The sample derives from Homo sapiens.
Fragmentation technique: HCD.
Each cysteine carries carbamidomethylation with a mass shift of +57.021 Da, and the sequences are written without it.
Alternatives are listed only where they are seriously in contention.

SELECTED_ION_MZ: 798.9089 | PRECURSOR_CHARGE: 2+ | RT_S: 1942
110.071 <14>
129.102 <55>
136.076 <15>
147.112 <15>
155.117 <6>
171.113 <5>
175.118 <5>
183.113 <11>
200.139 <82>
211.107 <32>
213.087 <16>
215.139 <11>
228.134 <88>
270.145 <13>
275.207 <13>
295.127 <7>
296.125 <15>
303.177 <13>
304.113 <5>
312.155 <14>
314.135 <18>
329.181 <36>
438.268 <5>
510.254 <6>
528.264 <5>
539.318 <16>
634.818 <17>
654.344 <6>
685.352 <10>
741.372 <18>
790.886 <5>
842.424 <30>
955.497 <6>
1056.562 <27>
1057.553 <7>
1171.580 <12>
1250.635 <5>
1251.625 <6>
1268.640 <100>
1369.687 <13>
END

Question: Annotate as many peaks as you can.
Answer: {"1268.640": "y11", "228.134": "b2", "200.139": "a2", "129.102": "y1-H2O", "329.181": "b3", "211.107": "b2-NH3", "842.424": "y7", "1056.562": "y9", "314.135": "int(TPD)", "741.372": "y6", "634.818": "y11 2+", "213.087": "int(PD)", "539.318": "y4", "147.112": "y1", "136.076": "Y immonium", "296.125": "int(TPD-H2O)", "312.155": "b3-NH3", "1369.687": "y12", "275.207": "y2", "1171.580": "y10", "215.139": "int(LT)", "685.352": "y12 2+", "955.497": "y8", "1251.625": "y11-NH3", "654.344": "y5", "528.264": "int(PDTLT)", "304.113": "int(TSD)", "1250.635": "y11-H2O", "438.268": "y3"}

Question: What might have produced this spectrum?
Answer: {"NLTPDTLTSDTYKK": 0.99}

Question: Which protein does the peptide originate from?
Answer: Calpain-2 catalytic subunit (CAPN2, P17655), residues 342 to 355.